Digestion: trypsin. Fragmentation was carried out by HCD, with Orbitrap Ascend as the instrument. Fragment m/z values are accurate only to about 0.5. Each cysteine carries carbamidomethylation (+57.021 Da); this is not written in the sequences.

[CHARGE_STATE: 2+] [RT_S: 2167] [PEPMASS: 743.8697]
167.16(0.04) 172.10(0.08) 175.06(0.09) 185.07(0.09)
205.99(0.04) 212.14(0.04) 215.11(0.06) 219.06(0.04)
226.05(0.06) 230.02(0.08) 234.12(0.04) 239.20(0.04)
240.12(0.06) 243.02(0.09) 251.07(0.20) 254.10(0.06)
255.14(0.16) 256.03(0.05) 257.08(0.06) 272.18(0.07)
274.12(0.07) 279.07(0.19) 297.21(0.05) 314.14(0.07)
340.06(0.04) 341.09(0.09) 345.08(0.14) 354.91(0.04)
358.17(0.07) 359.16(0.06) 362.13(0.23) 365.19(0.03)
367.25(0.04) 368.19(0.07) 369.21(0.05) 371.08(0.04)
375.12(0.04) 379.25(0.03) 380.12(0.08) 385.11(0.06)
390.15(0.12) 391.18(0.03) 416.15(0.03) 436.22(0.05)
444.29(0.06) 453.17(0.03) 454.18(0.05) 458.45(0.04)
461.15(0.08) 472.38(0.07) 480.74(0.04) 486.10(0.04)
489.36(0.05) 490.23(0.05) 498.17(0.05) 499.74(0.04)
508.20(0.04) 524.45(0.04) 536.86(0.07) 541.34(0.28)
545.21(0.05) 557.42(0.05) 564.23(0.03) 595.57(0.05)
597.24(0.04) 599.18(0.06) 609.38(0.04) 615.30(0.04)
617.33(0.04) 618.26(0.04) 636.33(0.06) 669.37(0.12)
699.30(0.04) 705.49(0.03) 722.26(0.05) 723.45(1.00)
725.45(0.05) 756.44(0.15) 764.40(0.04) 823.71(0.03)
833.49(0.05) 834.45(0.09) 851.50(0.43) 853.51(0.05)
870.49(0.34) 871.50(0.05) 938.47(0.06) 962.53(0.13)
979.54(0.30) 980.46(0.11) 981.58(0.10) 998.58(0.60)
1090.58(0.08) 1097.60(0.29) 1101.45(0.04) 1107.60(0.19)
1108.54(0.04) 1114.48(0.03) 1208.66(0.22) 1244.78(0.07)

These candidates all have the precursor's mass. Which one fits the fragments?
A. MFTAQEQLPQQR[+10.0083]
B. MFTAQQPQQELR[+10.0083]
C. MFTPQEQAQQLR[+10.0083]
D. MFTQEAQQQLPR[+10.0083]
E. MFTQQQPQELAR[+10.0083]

E
Matched b and y ions by option: 6 for A, 6 for B, 5 for C, 9 for D and 16 for E.

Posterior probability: 99%
Fragment assignments: 185.07 is y1 +R[+10.0083]; 723.45 is y6; 851.50 is y7 +Q; 979.54 is y8 +Q; 1107.60 is y9 +Q; 1208.66 is y10 +T; 279.07 is b2 +MF; 380.12 is b3 +T; 508.20 is b4 +Q; 636.33 is b5 +Q; 764.40 is b6 +Q; 167.16 is y1-H2O; 239.20 is y2-NH3; 609.38 is y5-NH3; 705.49 is y6-H2O; 834.45 is y7-NH3; 962.53 is y8-NH3; 1090.58 is y9-NH3; 669.37 is y11-H2O 2+; 362.13 is b3-H2O; 490.23 is b4-H2O; 618.26 is b5-H2O; 1101.45 is b9-NH3; 251.07 is a2; 980.46 is y8 isotope; 1108.54 is y9 isotope